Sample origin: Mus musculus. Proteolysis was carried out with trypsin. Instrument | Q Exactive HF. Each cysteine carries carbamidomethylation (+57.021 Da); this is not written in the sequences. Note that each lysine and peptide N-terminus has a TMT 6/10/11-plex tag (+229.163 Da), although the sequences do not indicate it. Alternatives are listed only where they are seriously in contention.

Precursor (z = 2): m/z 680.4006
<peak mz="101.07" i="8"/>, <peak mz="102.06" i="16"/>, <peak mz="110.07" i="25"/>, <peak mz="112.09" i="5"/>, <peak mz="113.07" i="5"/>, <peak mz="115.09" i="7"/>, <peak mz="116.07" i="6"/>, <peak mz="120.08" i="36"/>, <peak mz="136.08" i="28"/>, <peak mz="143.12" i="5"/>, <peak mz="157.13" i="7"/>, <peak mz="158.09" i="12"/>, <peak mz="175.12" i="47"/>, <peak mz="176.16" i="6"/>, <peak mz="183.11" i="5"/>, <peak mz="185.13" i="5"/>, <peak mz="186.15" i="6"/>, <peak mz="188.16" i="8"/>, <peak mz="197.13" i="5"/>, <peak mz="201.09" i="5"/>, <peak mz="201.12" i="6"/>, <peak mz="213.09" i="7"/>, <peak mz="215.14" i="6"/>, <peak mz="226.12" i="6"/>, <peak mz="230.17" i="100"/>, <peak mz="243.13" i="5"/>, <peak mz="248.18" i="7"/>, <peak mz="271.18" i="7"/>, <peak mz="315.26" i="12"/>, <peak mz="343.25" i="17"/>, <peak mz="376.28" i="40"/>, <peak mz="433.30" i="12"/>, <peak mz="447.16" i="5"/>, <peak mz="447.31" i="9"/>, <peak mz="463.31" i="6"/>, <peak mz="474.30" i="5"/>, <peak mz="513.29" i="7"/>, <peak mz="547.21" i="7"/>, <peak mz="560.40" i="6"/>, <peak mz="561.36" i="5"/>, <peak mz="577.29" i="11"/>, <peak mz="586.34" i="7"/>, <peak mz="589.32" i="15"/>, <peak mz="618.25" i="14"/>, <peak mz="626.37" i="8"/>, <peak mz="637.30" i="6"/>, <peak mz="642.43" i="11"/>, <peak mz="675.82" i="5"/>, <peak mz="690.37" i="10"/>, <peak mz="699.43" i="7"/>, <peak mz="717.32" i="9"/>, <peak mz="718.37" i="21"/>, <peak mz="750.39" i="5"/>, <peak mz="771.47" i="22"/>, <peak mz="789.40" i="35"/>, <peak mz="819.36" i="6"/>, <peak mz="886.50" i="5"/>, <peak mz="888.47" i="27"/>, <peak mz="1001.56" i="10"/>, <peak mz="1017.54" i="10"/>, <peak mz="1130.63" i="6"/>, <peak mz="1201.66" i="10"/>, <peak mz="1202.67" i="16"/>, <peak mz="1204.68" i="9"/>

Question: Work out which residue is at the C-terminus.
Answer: R = arginine.

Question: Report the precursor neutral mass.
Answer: Multiplying (m/z − 1.00728) by 2 gives a neutral mass of 1358.787 Da.

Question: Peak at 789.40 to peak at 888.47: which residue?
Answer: The difference is 99.07, which corresponds to valine (V), residue mass 99.07.

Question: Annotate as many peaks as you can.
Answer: tag ion 230.17 | y1 175.12 | b5 789.40 | b6 888.47 | y7 771.47 | b4 718.37 | b1 343.25 | E immonium 102.06 | b3 589.32 | a1 315.26 | y1-NH3 158.09 | y6 642.43 | b7 1001.56 | a4 690.37 | y9 1017.54 | y2-NH3 271.18 | R-NH3 immonium 112.09 | MDEA internal 447.16 | b2 474.30 | y8 886.50

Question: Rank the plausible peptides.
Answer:
1. LMDEAVLALR [high, 99%]

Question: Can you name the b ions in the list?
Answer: b1, b2, b3, b4, b5, b6 and b7.